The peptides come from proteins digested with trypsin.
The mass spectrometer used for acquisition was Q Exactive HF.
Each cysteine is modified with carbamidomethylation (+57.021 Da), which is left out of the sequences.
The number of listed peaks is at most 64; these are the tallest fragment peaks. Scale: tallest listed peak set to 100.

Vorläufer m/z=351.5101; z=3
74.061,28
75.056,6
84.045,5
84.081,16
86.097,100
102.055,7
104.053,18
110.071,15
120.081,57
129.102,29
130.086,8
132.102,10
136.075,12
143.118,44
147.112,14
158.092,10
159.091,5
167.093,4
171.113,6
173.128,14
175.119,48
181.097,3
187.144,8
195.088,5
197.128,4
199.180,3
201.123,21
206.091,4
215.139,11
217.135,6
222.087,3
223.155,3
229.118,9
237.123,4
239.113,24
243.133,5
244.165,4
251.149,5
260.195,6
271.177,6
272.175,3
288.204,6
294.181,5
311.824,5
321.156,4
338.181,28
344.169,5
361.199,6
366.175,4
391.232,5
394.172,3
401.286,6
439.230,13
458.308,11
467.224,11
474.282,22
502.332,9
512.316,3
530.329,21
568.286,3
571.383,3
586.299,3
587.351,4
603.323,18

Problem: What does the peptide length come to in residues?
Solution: It has 8 residues.

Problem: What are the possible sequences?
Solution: {"THIDFTYR": 0.99}

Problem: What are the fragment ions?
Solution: 74.061 -> a_1 | 86.097 -> imm. L/I | 110.071 -> imm. H | 120.081 -> imm. F | 136.075 -> imm. Y | 158.092 -> y_1-NH3 | 175.119 -> y_1 | 201.123 -> int. ID-CO | 223.155 -> int. HI-CO | 229.118 -> int. ID | 239.113 -> b_2 | 251.149 -> int. HI | 321.156 -> y_2-NH3 | 338.181 -> y_2 | 366.175 -> int. HID | 439.230 -> y_3 | 467.224 -> b_4 | 568.286 -> y_4-H2O | 586.299 -> y_4

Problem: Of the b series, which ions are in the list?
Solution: b2 and b4.

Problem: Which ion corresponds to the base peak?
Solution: You are looking at imm. L/I at m/z 86.097, which corresponds to the immonium ion of leucine or isoleucine.